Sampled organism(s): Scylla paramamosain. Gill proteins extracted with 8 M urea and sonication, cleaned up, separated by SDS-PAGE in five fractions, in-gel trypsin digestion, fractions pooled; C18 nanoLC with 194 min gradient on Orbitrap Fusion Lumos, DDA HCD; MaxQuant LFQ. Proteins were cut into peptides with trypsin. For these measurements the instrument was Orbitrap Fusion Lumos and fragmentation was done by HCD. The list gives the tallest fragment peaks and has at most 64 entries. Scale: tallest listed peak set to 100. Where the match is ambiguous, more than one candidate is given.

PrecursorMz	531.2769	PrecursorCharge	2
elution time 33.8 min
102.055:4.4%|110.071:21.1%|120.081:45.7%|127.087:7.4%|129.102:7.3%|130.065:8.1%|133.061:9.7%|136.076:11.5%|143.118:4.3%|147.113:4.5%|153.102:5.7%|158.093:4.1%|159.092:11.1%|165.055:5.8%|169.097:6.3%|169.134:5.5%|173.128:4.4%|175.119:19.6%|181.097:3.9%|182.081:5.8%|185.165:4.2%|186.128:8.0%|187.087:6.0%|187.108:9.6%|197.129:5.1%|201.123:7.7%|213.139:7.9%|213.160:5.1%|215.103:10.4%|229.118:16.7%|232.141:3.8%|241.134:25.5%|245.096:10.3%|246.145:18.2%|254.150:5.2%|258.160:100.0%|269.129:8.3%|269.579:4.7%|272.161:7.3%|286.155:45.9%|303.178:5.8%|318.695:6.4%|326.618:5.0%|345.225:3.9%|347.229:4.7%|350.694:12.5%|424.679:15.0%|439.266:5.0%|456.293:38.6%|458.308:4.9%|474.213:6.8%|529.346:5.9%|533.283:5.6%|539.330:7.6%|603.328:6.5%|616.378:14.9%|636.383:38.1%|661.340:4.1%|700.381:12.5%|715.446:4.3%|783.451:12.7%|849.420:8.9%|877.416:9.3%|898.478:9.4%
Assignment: VDFPM(+15.99)PAIR (confidence 99%)
Modifications: oxidation on M5 | Chemical formula: C48H76N12O13S | Monoisotopic mass: 1060.5376 Da | Mass error: +1.6 ppm | Neutral mass: 1060.539 Da
Fragment assignments:
y1 +R: 175.119
y4 +PAI: 456.293
y5 +M(+15.99): 603.328
y6 +P: 700.381
y6 2+: 350.694
b2 +VD: 215.103
y1-NH3: 158.093
y4-NH3: 439.266
y5-CH4SO: 539.330
y6-CH4SO: 636.383
y6-CH4SO 2+: 318.695
y7-CH4SO: 783.451
y8-CH4SO: 898.478
a2: 187.108
immonium F: 120.081